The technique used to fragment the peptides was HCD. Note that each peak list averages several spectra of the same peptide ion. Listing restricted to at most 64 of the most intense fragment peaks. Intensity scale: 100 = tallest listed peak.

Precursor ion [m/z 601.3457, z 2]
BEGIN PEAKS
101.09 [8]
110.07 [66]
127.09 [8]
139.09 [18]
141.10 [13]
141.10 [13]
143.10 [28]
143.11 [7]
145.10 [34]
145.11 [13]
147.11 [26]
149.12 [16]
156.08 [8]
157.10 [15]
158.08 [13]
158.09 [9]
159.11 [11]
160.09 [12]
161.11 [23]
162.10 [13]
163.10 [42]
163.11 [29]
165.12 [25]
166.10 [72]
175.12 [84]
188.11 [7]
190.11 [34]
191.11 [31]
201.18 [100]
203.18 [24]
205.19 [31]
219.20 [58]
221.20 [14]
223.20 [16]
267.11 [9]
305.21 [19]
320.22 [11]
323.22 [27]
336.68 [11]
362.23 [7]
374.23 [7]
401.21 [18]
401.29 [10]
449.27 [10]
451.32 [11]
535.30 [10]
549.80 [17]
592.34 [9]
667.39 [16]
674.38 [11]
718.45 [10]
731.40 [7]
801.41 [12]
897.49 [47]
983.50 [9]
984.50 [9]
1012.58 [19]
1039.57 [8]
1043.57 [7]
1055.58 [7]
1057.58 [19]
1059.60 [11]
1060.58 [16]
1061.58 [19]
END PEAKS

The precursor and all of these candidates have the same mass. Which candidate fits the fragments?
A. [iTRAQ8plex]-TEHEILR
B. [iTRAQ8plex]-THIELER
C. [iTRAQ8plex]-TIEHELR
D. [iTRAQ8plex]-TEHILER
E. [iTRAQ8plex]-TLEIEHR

A. Matched b and y ions: 6 for A, 1 for B, 1 for C, 3 for D and 1 for E.

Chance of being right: 95%
Matched peaks:
mz,ion
175.12,y1
401.29,y3
667.39,y5
535.30,b2
801.41,b4
401.21,b4 2+
158.09,y1-NH3
592.34,prec-H2O 2+
110.07,imm. H
305.21,whole tag